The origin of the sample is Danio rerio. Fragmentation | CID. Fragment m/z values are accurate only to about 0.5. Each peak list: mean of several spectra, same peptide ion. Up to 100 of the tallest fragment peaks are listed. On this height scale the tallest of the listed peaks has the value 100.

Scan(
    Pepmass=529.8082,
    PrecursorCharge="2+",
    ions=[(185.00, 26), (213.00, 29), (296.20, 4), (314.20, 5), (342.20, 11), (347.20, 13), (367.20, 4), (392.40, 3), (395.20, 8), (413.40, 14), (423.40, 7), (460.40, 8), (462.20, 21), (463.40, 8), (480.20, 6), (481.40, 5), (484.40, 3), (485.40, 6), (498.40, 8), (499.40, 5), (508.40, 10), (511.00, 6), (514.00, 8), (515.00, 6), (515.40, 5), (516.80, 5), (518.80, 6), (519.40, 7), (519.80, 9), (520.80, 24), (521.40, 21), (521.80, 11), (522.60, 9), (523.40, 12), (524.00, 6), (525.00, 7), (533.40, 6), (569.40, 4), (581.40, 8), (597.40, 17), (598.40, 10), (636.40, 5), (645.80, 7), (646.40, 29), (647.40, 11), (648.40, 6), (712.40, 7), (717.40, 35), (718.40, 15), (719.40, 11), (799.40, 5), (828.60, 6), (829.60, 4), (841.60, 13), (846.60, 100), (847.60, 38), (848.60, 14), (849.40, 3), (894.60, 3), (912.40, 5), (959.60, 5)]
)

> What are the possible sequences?
1. VLEALADSLK: almost certain, 99%

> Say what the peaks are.
  347.20 y(3)
  462.20 y(4)
  533.40 y(5)
  646.40 y(6)
  717.40 y(7)
  846.60 y(8)
  959.60 y(9)
  342.20 b(3)
  413.40 b(4)
  597.40 b(6)
  712.40 b(7)
  799.40 b(8)
  912.40 b(9)
  395.20 b(4)-H2O
  508.40 b(5)-H2O
  894.60 b(9)-H2O
  314.20 a(3)
  569.40 a(6)
  520.80 precursor-H2O++
  463.40 y(4) M+1
  647.40 y(6) M+1
  718.40 y(7) M+1
  847.60 y(8) M+1